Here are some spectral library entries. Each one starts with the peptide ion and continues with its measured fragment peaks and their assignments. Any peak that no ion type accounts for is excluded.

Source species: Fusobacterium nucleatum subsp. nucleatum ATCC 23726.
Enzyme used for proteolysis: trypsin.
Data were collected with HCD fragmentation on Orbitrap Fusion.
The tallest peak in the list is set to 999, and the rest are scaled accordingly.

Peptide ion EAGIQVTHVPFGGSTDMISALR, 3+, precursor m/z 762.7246
• 173.092,186 <a2+>
• 175.119,148 <y1+>
• 183.076,237 <b2-H2O+>
• 209.140,83 <int. HV-CO>
• 217.134,155 <int. PF-CO>
• 237.135,74 <int. HV>
• 239.114,161 <int. TH>
• 245.130,73 <int. PF>
• 258.109,177 <b3+>
• 338.183,342 <int. VTH>
• 353.182,145 <b4-H2O+>
• 446.273,359 <y4+>
• 466.242,119 <int. QVTH>
• 481.242,75 <b5-H2O+>
• 559.357,303 <y5+>
• 690.398,428 <y6+>
• 805.426,317 <y7+>
• 818.418,161 <b8-H2O+>
• 906.473,164 <y8+>
• 917.486,211 <b9-H2O+>
• 935.496,111 <b9+>
• 993.504,94 <y9+>
• 1050.526,144 <y10+>
• 1107.548,417 <y11+>
• 1254.618,152 <y12+>
• 1333.663,115 <y13-H2O+>
• 1351.671,999 <y13+>
• 1450.740,92 <y14+>
Estimated confidence: 99%

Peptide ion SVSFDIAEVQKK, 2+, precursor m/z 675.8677
• 120.081,133 <imm F>
• 129.102,235 <y1-H2O+>
• 130.086,71 <y1-NH3+>
• 147.113,123 <y1+>
• 159.113,999 <a2+>
• 187.108,400 <b2+>
• 201.087,75 <int. AE>
• 201.124,257 <int. DI-CO>
• 207.113,341 <int. SF-CO>
• 228.135,115 <int. VQ>
• 229.119,118 <int. DI>
• 235.108,158 <int. SF>
• 256.130,124 <b3-H2O+>
• 257.162,69 <int. QK>
• 274.141,130 <b3+>
• 275.208,135 <y2+>
• 300.156,82 <int. DIA>
• 350.136,335 <int. SFD>
• 385.257,96 <y3-H2O+>
• 386.241,99 <y3-NH3+>
• 403.267,124 <y3+>
• 429.199,75 <int. DIAE>
• 502.336,164 <y4+>
• 631.380,132 <y5+>
• 702.417,356 <y6+>
• 815.501,181 <y7+>
• 930.529,252 <y8+>
• 1077.597,86 <y9+>
• 1164.629,223 <y10+>
Estimated confidence: 99%